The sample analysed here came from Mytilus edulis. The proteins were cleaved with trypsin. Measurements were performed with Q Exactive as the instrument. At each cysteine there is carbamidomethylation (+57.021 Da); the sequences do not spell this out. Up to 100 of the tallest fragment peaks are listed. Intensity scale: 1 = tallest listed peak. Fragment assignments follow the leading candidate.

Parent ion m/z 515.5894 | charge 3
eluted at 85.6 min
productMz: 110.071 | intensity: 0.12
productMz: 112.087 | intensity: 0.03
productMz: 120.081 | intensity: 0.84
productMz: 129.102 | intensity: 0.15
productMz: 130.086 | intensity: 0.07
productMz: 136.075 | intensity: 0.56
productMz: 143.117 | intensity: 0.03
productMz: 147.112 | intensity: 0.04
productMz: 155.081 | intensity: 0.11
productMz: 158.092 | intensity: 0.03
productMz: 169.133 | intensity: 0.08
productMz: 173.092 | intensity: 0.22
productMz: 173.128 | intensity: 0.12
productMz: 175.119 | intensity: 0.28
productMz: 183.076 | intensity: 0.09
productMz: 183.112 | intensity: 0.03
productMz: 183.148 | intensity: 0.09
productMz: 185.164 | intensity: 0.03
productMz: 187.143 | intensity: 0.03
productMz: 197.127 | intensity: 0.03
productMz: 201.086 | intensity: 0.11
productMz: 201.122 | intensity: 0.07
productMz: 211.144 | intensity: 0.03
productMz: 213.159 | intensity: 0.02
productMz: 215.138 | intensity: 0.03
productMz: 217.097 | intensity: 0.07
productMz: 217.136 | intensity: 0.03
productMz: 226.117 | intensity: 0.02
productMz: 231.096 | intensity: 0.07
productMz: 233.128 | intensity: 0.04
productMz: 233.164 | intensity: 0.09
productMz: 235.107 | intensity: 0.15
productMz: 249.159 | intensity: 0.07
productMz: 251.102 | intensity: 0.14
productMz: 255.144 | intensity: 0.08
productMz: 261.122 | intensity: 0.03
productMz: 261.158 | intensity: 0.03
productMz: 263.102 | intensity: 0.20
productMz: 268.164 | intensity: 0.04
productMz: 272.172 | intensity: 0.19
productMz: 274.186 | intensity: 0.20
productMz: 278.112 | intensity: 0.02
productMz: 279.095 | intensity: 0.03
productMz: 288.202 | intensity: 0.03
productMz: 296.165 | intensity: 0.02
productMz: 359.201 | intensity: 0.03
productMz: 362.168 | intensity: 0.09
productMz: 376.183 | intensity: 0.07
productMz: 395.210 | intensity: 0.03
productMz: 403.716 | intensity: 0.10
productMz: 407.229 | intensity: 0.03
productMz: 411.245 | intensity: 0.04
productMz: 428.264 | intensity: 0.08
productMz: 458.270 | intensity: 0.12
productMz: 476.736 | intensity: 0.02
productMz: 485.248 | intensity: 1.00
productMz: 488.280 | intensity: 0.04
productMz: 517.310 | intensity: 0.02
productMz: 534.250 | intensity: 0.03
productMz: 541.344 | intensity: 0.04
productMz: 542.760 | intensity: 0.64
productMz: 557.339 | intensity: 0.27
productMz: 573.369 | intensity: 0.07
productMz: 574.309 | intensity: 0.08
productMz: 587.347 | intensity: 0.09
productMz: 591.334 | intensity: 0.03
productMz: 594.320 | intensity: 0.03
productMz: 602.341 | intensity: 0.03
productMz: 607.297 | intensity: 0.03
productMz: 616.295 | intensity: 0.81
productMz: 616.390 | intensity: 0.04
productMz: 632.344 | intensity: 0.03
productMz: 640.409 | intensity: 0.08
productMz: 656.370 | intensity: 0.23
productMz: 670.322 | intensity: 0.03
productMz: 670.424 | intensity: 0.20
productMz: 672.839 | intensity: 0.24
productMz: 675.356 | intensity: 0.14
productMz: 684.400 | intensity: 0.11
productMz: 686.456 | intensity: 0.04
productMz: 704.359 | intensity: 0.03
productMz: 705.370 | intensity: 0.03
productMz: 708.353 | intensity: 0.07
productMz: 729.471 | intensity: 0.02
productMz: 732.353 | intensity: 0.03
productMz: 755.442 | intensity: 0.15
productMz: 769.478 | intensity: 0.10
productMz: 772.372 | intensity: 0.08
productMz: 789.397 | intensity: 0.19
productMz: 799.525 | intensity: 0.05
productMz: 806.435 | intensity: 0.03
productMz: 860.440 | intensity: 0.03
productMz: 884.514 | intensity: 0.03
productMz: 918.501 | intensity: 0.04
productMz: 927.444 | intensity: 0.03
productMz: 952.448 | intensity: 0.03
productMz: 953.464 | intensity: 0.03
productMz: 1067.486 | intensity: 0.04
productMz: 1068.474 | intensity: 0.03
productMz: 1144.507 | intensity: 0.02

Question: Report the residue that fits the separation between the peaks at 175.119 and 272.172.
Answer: Between the peaks lies a gap of 97.053, matching proline (P), for which the residue mass is 97.053.

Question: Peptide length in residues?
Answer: 12 residues in total.

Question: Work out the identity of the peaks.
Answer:
| m/z | ion |
|---|---|
| 175.119 | y1 +R |
| 272.172 | y2 +P |
| 591.334 | y4 +YR |
| 403.716 | y6++ +NT |
| 485.248 | y7++ +Y |
| 542.760 | y8++ +D |
| 616.295 | y9++ +F |
| 672.839 | y10++ +L |
| 708.353 | y11++ +A |
| 201.086 | b2 +EA |
| 158.092 | y1-NH3 |
| 255.144 | y2-NH3 |
| 411.245 | y3-NH3 |
| 574.309 | y4-NH3 |
| 675.356 | y5-NH3 |
| 789.397 | y6-NH3 |
| 476.736 | y7-NH3++ |
| 1067.486 | y8-NH3 |
| 534.250 | y8-NH3++ |
| 183.076 | b2-H2O |
| 173.092 | a2 |
| 233.164 | internal LF-CO |
| 235.107 | internal FD-CO |
| 251.102 | internal DY-CO |
| 261.158 | internal LF |
| 263.102 | internal FD |
| 278.112 | internal YN |
| 279.095 | internal DY |
| 376.183 | internal LFD |
| 112.087 | imm(R-NH3) |
| 120.081 | imm(F) |
| 136.075 | imm(Y) |

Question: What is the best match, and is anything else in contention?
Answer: EALFDYNTYRPR [0.99]

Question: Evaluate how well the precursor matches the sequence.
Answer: The computed m/z is 515.5879; the error is therefore +2.9 ppm.

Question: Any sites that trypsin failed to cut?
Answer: No, none.

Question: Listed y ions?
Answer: y1, y2, y4, y6, y7, y8, y9, y10 and y11.